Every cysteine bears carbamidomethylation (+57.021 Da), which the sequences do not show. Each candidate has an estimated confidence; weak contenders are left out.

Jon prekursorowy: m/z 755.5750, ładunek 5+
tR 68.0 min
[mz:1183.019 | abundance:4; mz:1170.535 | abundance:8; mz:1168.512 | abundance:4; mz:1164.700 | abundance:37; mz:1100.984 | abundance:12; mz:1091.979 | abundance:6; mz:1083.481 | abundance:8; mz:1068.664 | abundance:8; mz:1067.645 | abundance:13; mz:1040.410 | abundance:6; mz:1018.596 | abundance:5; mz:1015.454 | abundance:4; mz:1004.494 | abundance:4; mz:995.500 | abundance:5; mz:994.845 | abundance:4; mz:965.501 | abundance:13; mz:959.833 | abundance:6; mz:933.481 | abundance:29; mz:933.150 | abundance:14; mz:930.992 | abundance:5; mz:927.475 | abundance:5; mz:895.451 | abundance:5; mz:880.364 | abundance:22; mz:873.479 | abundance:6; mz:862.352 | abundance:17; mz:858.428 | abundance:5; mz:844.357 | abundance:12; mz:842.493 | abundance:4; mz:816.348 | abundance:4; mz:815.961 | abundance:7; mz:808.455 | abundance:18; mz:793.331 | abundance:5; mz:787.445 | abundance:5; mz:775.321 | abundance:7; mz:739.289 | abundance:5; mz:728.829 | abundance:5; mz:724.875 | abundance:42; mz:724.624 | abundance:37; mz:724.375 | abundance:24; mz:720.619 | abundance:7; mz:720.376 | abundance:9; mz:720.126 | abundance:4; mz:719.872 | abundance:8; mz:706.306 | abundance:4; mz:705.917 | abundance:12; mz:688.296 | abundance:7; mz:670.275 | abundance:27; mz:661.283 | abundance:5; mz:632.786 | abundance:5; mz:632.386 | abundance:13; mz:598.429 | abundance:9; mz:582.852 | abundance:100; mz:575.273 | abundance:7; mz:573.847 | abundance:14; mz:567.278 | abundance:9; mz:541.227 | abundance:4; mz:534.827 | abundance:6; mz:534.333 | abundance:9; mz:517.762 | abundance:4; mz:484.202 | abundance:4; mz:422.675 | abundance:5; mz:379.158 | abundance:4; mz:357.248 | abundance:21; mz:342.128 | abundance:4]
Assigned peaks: 357.248 (y3 +PLK), 598.429 (y5 +IK), 842.493 (y7 +ED), 1067.645 (y9 +PK), 534.333 (y9^2+), 1164.700 (y10 +P), 582.852 (y10^2+), 632.386 (y11^2+ +V), 705.917 (y12^2+ +F), 787.445 (y13^2+ +Y), 815.961 (y14^2+ +G), 873.479 (y15^2+ +D), 930.992 (y16^2+ +D), 995.500 (y17^2+ +E), 933.150 (y24^3+), 965.501 (y25^3+ +P), 706.306 (b6), 793.331 (b7 +S), 880.364 (b8 +S), 1100.984 (b20^2+), 573.847 (y10-H2O^2+), 484.202 (b4-H2O), 541.227 (b5-H2O), 688.296 (b6-H2O), 775.321 (b7-H2O), 862.352 (b8-H2O), 1091.979 (b20-H2O^2+), 342.128 (int. DEP), 379.158 (int. GFSS), 567.278 (int. PPKED), 933.481 (y24^3+ M+1)
Potential peptides:
* EKEN[+0.9840]GFSSPPQIKDEPEDDGYFVPPKEDIKPLK [0.99]
Modifications: deamidation on N4 | Elemental formula: C170H257N39O58 | Theoretical neutral mass: 3772.8360 Da | Error: +0.7 ppm | Intensity explained: 57% | From protein: DNA topoisomerase 1 (TOP1, P11387) | Protein positions: 105-137 | Species: Homo sapiens | Observed mass: 3772.839 Da | Residues the ladder does not order: E1-F6, P10-P16, P25-K26, E27-D28, I29-K30, P31-K33

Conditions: The sample derives from Homo sapiens. Conditions of this sample: method: label-free. The proteins had been digested by trypsin. Peptide fragmentation: HCD.